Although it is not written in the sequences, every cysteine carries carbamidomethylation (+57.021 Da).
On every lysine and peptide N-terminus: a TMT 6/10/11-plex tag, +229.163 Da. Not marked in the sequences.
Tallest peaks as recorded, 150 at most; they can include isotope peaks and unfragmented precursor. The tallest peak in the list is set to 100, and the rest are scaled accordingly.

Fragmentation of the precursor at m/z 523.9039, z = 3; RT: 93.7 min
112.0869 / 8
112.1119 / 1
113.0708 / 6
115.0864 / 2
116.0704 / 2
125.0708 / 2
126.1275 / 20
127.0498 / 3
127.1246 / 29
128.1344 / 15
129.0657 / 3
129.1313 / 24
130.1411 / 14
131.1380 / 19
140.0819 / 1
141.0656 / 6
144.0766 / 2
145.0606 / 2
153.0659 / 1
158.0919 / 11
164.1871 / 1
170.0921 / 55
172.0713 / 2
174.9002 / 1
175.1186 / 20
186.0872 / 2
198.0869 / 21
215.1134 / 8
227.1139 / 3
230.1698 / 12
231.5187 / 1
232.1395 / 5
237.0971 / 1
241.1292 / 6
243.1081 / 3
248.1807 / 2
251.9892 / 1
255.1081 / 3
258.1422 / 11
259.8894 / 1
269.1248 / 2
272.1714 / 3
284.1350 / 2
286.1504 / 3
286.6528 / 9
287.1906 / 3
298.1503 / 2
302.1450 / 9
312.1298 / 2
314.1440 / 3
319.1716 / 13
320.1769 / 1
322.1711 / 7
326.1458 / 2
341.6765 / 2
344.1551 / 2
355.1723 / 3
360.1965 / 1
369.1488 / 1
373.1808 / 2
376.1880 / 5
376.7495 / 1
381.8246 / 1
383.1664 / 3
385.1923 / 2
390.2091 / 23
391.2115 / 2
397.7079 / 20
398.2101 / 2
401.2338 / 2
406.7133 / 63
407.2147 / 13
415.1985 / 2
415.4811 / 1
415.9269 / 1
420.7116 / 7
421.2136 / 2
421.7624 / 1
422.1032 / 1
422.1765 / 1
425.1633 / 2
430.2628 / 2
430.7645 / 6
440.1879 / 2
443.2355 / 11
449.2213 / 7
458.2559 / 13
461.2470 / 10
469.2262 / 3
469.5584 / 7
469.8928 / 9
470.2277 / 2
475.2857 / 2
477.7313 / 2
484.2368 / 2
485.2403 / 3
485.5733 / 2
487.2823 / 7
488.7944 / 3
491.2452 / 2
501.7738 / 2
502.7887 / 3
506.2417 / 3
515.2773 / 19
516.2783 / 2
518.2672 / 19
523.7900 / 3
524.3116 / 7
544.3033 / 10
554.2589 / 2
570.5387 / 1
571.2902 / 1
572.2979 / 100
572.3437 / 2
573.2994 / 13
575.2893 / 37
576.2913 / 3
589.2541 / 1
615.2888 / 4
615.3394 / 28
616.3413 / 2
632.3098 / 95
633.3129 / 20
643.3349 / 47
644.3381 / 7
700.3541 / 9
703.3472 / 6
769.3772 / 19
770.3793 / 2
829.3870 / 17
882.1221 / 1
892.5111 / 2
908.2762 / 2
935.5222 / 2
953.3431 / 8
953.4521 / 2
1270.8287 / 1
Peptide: GGGGGGAGS[Phospho]AGGGAASGR
Confidence in the match: 99%
Monoisotopic mass: 1568.6896 Da
Precursor error: +0.2 ppm
Explained intensity: 65%
Measured neutral mass: 1568.690 Da
Order not shown by the fragments: none
Identified fragments: 175.1186 -> y1 +R; 232.1395 -> y2 +G; 319.1716 -> y3 +S; 390.2091 -> y4 +A; 461.2470 -> y5 +A; 518.2672 -> y6 +G; 575.2893 -> y7 +G; 632.3098 -> y8 +G; 703.3472 -> y9 +A; 287.1906 -> b1 +G; 401.2338 -> b3 +GG; 458.2559 -> b4 +G; 515.2773 -> b5 +G; 572.2979 -> b6 +G; 643.3349 -> b7 +A; 700.3541 -> b8 +G; 158.0919 -> y1-NH3; 215.1134 -> y2-NH3; 302.1450 -> y3-NH3; 373.1808 -> y4-NH3; 443.2355 -> y5-H2O; 615.2888 -> y8-NH3; 829.3870 -> y11-H3PO4; 415.1985 -> y11-H3PO4^2+; 769.3772 -> b9-H3PO4; 430.2628 -> a4; 487.2823 -> a5; 544.3033 -> a6; 615.3394 -> a7; 491.2452 -> precursor-H3PO4^3+; 127.0498 -> int SG-H2O; 129.0657 -> int GA; 145.0606 -> int SG; 172.0713 -> int GGG; 186.0872 -> int GGA; 243.1081 -> int GGGA; 112.0869 -> immonium R-NH3; 230.1698 -> cleaved tag; 126.1275 -> reporter ion; 127.1246 -> reporter ion; 128.1344 -> reporter ion; 129.1313 -> reporter ion; 130.1411 -> reporter ion; 131.1380 -> reporter ion; 320.1769 -> y3 isotope; 391.2115 -> y4 isotope; 516.2783 -> b5 isotope; 573.2994 -> b6 isotope; 576.2913 -> y7 isotope; 616.3413 -> a7 isotope; 633.3129 -> y8 isotope; 644.3381 -> b7 isotope; 770.3793 -> b9-H3PO4 isotope

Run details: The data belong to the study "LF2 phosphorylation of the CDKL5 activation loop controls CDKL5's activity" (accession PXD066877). Organism(s): Chlamydomonas reinhardtii. Conditions of this sample: method: TMT 6-plex, Q Exactive Plus. Proteolysis: trypsin. The fragmentation method was HCD.